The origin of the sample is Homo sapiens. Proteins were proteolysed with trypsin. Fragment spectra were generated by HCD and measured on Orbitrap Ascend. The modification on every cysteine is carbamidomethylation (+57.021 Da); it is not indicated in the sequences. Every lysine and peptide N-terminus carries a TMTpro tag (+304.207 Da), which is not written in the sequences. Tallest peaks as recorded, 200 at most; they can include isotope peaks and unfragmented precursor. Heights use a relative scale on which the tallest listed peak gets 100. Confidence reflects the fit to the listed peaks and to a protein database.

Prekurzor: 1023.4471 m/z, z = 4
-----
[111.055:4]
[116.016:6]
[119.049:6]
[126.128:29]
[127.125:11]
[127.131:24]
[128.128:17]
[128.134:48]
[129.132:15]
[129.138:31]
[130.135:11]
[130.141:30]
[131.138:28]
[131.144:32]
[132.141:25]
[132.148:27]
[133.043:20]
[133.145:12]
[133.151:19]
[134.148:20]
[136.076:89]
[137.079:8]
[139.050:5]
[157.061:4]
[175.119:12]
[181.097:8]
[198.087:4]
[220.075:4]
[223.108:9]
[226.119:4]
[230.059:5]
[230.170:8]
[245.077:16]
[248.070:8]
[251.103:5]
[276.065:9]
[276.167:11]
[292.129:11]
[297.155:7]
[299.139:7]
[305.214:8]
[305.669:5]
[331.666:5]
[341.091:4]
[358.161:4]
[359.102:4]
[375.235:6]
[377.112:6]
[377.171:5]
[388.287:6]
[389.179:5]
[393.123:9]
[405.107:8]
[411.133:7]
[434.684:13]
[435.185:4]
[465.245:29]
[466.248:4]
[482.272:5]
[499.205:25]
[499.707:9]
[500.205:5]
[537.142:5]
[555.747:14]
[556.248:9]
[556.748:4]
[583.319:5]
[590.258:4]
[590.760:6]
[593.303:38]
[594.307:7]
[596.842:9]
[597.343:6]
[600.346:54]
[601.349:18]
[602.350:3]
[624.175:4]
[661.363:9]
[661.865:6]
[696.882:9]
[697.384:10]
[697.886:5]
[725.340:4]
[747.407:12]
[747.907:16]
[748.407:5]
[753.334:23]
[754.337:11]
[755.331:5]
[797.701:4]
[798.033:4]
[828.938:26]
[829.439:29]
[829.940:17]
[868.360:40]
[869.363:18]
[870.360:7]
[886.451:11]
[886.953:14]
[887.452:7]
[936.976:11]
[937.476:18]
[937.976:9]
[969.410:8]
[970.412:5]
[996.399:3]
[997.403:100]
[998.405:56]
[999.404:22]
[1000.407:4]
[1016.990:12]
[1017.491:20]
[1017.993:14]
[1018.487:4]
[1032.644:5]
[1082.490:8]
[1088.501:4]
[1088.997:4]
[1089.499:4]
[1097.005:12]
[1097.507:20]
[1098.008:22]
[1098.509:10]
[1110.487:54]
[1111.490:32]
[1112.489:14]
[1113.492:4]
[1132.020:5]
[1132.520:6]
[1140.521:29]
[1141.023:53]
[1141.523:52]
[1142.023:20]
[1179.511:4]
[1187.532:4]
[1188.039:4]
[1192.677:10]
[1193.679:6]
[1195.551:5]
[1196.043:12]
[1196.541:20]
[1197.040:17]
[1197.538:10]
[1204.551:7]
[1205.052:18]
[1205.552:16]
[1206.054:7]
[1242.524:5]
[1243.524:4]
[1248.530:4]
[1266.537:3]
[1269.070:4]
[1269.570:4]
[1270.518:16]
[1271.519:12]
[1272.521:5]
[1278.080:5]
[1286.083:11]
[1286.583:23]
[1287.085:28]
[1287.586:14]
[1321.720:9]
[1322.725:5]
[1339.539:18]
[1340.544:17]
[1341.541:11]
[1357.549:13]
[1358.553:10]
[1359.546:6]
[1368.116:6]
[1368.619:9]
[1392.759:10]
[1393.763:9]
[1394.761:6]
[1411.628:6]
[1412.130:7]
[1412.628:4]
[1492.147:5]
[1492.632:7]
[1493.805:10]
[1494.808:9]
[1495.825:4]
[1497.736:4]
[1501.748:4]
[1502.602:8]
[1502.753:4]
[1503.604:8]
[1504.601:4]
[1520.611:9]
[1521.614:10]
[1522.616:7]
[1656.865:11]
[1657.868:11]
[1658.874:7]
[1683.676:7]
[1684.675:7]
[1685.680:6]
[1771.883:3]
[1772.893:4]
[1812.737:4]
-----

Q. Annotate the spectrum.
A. 175.119 y(1) +R, 276.167 y(2) +T, 375.235 y(3) +V, 600.346 y(5) +PQ, 1032.644 y(6) +K, 1192.677 y(7) +C, 596.842 y(7)^2, 1321.720 y(8) +E, 661.363 y(8)^2, 1392.759 y(9) +A, 696.882 y(9)^2, 1493.805 y(10) +T, 747.407 y(10)^2, 1656.865 y(11) +Y, 828.938 y(11)^2, 1771.883 y(12) +D, 886.451 y(12)^2, 936.976 y(13)^2 +T, 1016.990 y(14)^2 +C, 1097.005 y(15)^2 +C, 1140.521 y(16)^2 +S, 1204.551 y(17)^2 +Q, 1286.083 y(18)^2 +Y, 465.245 b(1) +C, 593.303 b(2) +Q, 753.334 b(3) +C, 868.360 b(4) +D, 997.403 b(5) +E, 1110.487 b(6) +L, 1270.518 b(7) +C, 1357.549 b(8) +S, 1520.611 b(9) +Y, 1683.676 b(10) +Y, 583.319 y(5)-17, 1088.501 y(15)-17^2, 1195.551 y(17)-18^2, 1196.043 y(17)-17^2, 1339.539 b(8)-18, 1502.602 b(9)-18, 725.340 a(3), 969.410 a(5), 1082.490 a(6), 1242.524 a(7), 220.075 internal-CS-28, 223.108 internal-SY-28, 226.119 internal-PQ, 230.059 internal-CS-18, 245.077 internal-DE, 248.070 internal-CS, 251.103 internal-SY, 276.065 internal-CD, 292.129 internal-YQ, 358.161 internal-DEL, 359.102 internal-CTD-18, 377.112 internal-CTD, 393.123 internal-CSY-18, 405.107 internal-CDE, 411.133 internal-CSY, 537.142 internal-CCTD, 133.043 immonium C(cam), 136.076 immonium Y, 305.214 tag ion, 126.128 tag reporter, 127.125 tag reporter, 127.131 tag reporter, 128.128 tag reporter, 128.134 tag reporter, 129.132 tag reporter, 129.138 tag reporter, 130.135 tag reporter, 130.141 tag reporter, 131.138 tag reporter, 131.144 tag reporter, 132.141 tag reporter, 132.148 tag reporter, 133.145 tag reporter, 133.151 tag reporter, 134.148 tag reporter, 137.079 immonium Y M+1, 466.248 b(1) M+1, 594.307 b(2) M+1, 597.343 y(7)^2 M+1, 601.349 y(5) M+1, 602.350 y(5) M+2, 661.865 y(8)^2 M+1, 697.384 y(9)^2 M+1, 697.886 y(9)^2 M+2, 747.907 y(10)^2 M+1, 748.407 y(10)^2 M+2, 754.337 b(3) M+1, 829.439 y(11)^2 M+1, 829.940 y(11)^2 M+2, 869.363 b(4) M+1, 870.360 b(4) M+2, 886.953 y(12)^2 M+1, 887.452 y(12)^2 M+2, 937.476 y(13)^2 M+1, 937.976 y(13)^2 M+2, 970.412 a(5) M+1, 998.405 b(5) M+1, 999.404 b(5) M+2, 1000.407 b(5) M+3, 1017.491 y(14)^2 M+1, 1017.993 y(14)^2 M+2, 1018.487 y(14)^2 M+3, 1088.997 y(15)-17^2 M+1, 1089.499 y(15)-17^2 M+2, 1097.507 y(15)^2 M+1, 1098.008 y(15)^2 M+2, 1098.509 y(15)^2 M+3, 1111.490 b(6) M+1, 1112.489 b(6) M+2, 1113.492 b(6) M+3, 1141.023 y(16)^2 M+1, 1141.523 y(16)^2 M+2, 1142.023 y(16)^2 M+3, 1193.679 y(7) M+1, 1196.541 y(17)-17^2 M+1, 1197.040 y(17)-17^2 M+2, 1197.538 y(17)-17^2 M+3, 1205.052 y(17)^2 M+1, 1205.552 y(17)^2 M+2, 1206.054 y(17)^2 M+3, 1243.524 a(7) M+1, 1271.519 b(7) M+1, 1272.521 b(7) M+2, 1286.583 y(18)^2 M+1, 1287.085 y(18)^2 M+2, 1287.586 y(18)^2 M+3, 1322.725 y(8) M+1, 1340.544 b(8)-18 M+1, 1341.541 b(8)-18 M+2, 1358.553 b(8) M+1, 1359.546 b(8) M+2, 1393.763 y(9) M+1, 1394.761 y(9) M+2, 1494.808 y(10) M+1, 1503.604 b(9)-18 M+1, 1504.601 b(9)-18 M+2, 1521.614 b(9) M+1, 1522.616 b(9) M+2, 1657.868 y(11) M+1, 1658.874 y(11) M+2, 1684.675 b(10) M+1, 1685.680 b(10) M+2, 1772.893 y(12) M+1

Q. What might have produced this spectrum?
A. CQCDELCSYYQSCCTDYTAECKPQVTR (prob. 0.99)

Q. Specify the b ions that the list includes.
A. b1, b2, b3, b4, b5, b6, b7, b8, b9 and b10.